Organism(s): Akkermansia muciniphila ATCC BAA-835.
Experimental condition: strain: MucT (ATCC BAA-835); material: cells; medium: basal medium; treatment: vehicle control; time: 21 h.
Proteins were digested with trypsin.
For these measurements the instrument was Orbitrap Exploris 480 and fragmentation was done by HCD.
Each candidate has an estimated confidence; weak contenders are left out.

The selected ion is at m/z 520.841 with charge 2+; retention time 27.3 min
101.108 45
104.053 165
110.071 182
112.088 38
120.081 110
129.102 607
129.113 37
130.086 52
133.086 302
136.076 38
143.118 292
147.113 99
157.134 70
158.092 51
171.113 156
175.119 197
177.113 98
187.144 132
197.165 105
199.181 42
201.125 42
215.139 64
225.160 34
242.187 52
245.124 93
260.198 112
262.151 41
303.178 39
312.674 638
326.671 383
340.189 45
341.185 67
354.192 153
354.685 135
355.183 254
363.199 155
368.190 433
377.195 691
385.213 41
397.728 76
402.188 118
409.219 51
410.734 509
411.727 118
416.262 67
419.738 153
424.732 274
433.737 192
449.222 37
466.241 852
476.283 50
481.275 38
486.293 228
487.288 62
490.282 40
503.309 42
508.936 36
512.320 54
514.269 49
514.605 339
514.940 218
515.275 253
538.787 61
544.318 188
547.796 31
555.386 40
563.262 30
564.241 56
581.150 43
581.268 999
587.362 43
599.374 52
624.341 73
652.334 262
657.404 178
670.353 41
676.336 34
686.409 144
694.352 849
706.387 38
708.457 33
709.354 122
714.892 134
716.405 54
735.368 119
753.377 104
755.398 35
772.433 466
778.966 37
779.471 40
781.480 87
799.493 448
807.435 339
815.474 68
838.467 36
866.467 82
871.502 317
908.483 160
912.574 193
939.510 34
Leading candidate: KILSLPELK (90%)
Modifications: none
Formula: C49H89N11O13
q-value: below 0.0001
Protein match: Aspartate-semialdehyde dehydrogenase (asd, B2URK5)
Neutral mass: 1039.667 Da
Peak identities:
* 129.102 = y1-H2O
* 799.493 = y7
* 486.293 = y4
* 912.574 = y8
* 686.409 = y6
* 260.198 = y2
* 147.113 = y1
* 781.480 = b7
* 599.374 = y5
* 130.086 = y1-NH3
* 242.187 = b2
* 101.108 = a1
* 555.386 = b5
* 225.160 = b2-NH3
Probably co-isolated: MNRLHTLIDGFSR, 3+, precursor 520.61. Ions: y1 175.119, y2 262.151, y3 409.219, y4 466.241, b4 515.275, y5 581.268, b5 652.334, y6 694.352, b6 753.377, y7 807.435, b7 866.467, y8 908.483